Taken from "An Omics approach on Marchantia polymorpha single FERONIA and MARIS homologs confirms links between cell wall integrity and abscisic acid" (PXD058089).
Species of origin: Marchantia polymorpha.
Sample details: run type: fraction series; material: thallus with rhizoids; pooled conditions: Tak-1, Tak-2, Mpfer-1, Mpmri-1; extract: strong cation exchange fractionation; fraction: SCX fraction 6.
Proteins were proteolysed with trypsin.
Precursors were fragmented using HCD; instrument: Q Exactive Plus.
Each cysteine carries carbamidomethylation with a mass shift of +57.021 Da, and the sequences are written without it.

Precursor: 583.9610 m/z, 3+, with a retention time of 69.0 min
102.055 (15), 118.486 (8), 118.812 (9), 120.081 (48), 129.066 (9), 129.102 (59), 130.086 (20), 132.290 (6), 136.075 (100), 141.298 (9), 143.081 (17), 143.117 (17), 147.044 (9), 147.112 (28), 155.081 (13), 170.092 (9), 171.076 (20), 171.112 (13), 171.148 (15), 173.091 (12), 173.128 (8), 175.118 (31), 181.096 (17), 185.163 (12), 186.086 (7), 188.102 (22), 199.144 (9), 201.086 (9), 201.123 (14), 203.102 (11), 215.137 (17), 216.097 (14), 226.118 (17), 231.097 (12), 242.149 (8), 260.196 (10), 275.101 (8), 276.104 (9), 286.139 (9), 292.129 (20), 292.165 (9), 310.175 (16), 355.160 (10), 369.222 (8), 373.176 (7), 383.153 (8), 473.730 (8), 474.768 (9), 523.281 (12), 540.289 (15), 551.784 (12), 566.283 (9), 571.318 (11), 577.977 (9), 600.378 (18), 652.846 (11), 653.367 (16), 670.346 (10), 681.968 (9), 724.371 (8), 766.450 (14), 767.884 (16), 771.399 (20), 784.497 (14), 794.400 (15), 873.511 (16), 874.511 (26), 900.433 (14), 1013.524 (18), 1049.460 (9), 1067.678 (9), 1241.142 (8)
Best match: NTTEYKLETFGGVYK (prob. 0.99)
Chemical formula: C80H120N18O26; Calculated mass: 1748.8621 Da; Precursor mass error: -0.5 ppm; Bonds covered: 10 of 14; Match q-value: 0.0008
Peak assignments: immonium E (102.055) | immonium F (120.081) | y(1)-H2O (129.102) | y(1)-NH3 (130.086) | immonium Y (136.075) | y(1) (147.112) | a(2) (188.102) | b(2) (216.097) | y(2)-H2O (292.165) | y(2) (310.175) | y(5) (523.281) | y(10) 2+ (571.318) | y(11) 2+ (652.846) | y(6) (670.346) | y(13) 2+ (767.884) | y(7) (771.399) | y(8) (900.433) | y(9) (1013.524)